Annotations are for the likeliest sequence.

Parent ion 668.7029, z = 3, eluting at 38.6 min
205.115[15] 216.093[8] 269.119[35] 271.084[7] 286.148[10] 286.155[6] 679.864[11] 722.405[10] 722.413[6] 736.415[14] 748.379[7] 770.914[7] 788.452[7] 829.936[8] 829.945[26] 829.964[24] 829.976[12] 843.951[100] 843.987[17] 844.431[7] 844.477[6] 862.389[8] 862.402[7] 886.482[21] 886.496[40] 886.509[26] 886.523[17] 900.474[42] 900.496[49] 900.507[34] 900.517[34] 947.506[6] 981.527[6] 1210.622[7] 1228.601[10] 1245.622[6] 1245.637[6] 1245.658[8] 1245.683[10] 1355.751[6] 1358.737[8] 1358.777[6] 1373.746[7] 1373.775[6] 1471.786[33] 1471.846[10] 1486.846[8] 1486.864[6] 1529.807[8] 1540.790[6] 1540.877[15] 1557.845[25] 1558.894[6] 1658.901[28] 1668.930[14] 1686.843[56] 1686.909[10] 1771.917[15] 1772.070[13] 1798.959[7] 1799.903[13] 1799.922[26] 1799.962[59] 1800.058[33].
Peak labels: 205.12 y2 +VS | 286.15 b2 +ER | 862.40 b7 | 1245.64 b10 +LNR | 1358.74 b11 +L | 679.86 b11(2+) | 1471.79 b12 +I | 736.42 b12(2+) | 1686.91 b14 +SQ | 843.95 b14(2+) | 1799.96 b15 +I | 900.50 b15(2+) | 1228.60 b10-NH3 | 770.91 b13-H2O(2+) | 1658.90 a14
Putative IDs:
- ERPTYTNLNRLISQIVS: 0.90
Elemental formula: C87H146N26O28
Theoretical neutral mass: 2003.0800 Da
Precursor mass error: +3.4 ppm
Precursor neutral mass: 2003.087 Da
Order not fixed by the main ion series: E1-R2, P3-N7, L8-R10, S13-Q14, V16-S17

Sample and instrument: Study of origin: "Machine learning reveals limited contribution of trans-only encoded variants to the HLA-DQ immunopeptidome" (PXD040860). Taxon: Homo sapiens. Sample details: run type: fraction series; strain: IHW09043; material: HLA-homozygous B lymphoblastoid cells; medium: RPMI with 15% fetal bovine serum and sodium pyruvate; extract: HLA-DQ-bound peptides (SPVL3 antibody affinity eluate); fraction: RP-HPLC fraction 26. There was no protease digestion in this experiment. Measurements were performed with TripleTOF 5600 as the instrument.